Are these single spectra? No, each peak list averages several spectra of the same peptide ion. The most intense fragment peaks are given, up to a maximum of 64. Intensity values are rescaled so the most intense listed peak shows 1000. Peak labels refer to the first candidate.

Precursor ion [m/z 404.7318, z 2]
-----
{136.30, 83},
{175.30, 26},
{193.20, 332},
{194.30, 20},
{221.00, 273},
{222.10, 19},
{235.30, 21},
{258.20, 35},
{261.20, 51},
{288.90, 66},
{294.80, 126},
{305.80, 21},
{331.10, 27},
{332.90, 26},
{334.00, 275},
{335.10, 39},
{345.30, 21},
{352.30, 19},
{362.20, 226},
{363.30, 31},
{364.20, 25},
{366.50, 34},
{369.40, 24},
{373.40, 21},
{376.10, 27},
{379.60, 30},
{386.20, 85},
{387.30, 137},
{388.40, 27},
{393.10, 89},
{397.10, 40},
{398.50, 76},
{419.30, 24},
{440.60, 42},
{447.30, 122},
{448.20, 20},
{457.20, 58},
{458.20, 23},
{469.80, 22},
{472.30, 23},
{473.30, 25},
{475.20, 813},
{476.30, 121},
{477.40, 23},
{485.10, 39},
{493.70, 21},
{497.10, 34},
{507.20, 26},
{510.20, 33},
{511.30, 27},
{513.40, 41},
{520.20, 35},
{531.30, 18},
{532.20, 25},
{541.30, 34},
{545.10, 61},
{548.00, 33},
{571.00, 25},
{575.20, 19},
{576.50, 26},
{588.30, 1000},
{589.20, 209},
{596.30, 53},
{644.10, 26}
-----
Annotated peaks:
261.20  y(2)
362.20  y(3)
475.20  y(4)
588.30  y(5)
294.80  y(5)++
221.00  b(2)
334.00  b(3)
447.30  b(4)
457.20  y(4)-H2O
193.20  a(2)
136.30  Imm-Y
363.30  y(3) 13C
448.20  b(4) 13C
476.30  y(4) 13C
589.20  y(5) 13C
Sequence: GYIITNK
Estimated confidence: secure
Chemical formula: C37H61N9O11; Theoretical neutral mass: 807.4491 Da; Protein match: Serine endoprotease DegS (degS, P0AEE3); Species: Escherichia coli

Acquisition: Sample organism: Escherichia coli. Frag. method: CID. Low-resolution MS/MS; allow 0.5 m/z on fragment masses.